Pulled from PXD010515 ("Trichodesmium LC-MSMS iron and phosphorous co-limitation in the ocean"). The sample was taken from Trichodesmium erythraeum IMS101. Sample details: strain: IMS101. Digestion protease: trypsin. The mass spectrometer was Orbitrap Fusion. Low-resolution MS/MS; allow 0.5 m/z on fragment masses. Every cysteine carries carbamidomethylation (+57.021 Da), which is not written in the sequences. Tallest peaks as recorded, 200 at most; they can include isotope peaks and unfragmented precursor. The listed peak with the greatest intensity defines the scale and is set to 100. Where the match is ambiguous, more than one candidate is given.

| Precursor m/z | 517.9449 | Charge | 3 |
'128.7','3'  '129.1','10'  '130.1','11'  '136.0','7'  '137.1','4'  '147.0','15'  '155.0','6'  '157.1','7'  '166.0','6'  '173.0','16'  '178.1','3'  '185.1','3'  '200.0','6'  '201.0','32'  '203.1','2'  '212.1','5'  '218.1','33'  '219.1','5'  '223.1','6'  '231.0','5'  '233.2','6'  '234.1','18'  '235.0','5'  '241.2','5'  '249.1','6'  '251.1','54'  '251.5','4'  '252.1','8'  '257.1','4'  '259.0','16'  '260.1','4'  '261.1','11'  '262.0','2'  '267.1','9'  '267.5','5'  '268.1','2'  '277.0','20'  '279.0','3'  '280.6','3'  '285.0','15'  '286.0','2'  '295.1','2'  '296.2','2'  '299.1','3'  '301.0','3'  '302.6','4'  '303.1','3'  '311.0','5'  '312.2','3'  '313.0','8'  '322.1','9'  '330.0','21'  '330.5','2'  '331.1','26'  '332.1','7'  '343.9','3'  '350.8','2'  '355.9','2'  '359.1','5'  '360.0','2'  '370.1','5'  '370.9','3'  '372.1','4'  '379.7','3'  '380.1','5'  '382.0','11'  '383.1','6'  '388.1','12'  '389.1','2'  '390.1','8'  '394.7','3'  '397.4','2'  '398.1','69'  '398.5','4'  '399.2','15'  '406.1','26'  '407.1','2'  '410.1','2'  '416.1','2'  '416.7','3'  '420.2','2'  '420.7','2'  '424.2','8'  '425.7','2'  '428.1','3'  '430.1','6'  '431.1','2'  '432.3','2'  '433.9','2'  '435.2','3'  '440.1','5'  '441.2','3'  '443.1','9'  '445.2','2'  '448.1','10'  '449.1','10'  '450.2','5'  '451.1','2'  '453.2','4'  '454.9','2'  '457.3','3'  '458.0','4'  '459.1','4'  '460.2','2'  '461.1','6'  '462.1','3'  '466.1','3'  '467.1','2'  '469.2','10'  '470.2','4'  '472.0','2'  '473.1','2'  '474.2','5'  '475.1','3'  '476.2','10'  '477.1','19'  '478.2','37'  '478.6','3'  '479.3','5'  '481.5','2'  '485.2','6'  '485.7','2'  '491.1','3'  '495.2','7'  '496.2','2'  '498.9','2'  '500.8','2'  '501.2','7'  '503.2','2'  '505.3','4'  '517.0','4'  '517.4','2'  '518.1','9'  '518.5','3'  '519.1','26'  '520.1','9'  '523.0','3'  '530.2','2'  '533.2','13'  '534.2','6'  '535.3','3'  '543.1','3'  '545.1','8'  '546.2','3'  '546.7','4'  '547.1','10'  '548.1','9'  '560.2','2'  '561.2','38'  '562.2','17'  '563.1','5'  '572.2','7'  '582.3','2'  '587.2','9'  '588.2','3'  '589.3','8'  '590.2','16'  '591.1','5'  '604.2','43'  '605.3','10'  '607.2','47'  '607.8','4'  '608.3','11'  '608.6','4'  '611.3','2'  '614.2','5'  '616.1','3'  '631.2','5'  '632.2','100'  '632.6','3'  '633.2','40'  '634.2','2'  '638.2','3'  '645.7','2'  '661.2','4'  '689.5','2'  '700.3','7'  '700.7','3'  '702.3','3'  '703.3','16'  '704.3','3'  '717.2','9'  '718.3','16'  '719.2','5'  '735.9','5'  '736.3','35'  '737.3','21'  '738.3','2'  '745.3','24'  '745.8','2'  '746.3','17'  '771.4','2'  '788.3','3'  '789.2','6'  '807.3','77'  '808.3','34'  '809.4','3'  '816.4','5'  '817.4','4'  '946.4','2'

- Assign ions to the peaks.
  147.0 (y1), 218.1 (y2), 331.1 (y3), 478.2 (y4), 607.2 (y5), 736.3 (y6), 807.3 (y7), 251.1 (b2), 398.1 (b3), 561.2 (b4), 632.2 (b5), 745.3 (b6), 816.4 (b7), 703.3 (b12 2+), 201.0 (y2-NH3), 590.2 (y5-NH3), 533.2 (a4), 604.2 (a5), 136.0 (Y immonium), 562.2 (b4 isotope), 591.1 (y5-NH3 isotope), 737.3 (y6 isotope), 808.3 (y7 isotope), 817.4 (b7 isotope)

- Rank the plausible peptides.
  LHFYAIAEEFLAK, 0.99